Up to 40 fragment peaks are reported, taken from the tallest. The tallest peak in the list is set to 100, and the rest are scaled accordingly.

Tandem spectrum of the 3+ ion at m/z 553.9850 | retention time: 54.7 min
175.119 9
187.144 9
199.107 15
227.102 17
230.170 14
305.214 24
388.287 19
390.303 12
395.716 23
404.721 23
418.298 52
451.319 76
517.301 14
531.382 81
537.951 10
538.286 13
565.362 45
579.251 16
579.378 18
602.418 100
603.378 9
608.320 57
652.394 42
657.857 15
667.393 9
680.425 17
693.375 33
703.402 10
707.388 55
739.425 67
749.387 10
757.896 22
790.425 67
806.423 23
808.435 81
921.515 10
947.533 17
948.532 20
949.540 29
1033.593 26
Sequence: [TMTpro]-TSDVTISSNK[TMTpro]
Posterior probability: 99%
PTMs: a TMTpro tag on the N-terminus and a TMTpro tag on K10 | Chemical formula: C58[13C]14H124N14[15N]4O25 | Theoretical neutral mass: 1658.9336 Da | Explained intensity: 43% | Cleavages seen: 7 of 9 | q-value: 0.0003 | From protein: Nuclear receptor corepressor 1 (NCOR1, O75376) | Location: 1502-1511 | Observed mass: 1658.933 Da
Explained peaks: 808.435 (b5); 451.319 (y1); 739.425 (y4); 790.425 (b5-H2O); 608.320 (b3); 707.388 (b4); 565.362 (y2); 652.394 (y3); 305.214 (tag ion); 921.515 (b6)

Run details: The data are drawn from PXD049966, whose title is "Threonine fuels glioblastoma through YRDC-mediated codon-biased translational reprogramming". The sample comes from Homo sapiens. Proteins were subjected to digestion with trypsin. MS instrument: Orbitrap Fusion Lumos | fragmentation: HCD.